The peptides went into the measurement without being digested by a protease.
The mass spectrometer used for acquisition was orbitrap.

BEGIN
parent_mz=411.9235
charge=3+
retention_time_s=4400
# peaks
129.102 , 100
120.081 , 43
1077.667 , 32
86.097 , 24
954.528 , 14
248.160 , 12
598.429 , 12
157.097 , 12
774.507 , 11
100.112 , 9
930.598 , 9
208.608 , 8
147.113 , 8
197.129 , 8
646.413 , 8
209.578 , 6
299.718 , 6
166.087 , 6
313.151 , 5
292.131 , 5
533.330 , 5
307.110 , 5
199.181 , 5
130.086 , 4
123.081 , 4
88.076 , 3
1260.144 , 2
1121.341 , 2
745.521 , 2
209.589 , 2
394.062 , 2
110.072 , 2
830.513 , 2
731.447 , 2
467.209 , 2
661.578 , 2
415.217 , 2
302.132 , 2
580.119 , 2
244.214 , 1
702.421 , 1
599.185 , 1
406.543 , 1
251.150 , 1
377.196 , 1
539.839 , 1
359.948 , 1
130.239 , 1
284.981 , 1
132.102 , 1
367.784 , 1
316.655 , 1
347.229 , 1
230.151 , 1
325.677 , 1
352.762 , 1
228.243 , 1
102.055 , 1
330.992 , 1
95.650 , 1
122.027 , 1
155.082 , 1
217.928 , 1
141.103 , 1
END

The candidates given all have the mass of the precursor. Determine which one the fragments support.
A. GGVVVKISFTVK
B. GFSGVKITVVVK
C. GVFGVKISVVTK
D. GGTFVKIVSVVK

Option C. Matching the b and y ions to the spectrum gives 2 for A, 2 for B, 9 for C and 1 for D.

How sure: almost certain
Peak assignments: 147.113: y1, 248.160: y2, 347.229: y3, 533.330: y5, 646.413: y6, 774.507: y7, 930.598: y9, 1077.667: y10, 157.097: b2, 130.086: y1-NH3, 230.151: y2-H2O, 129.102: a2, 86.097: immonium L/I, 120.081: immonium F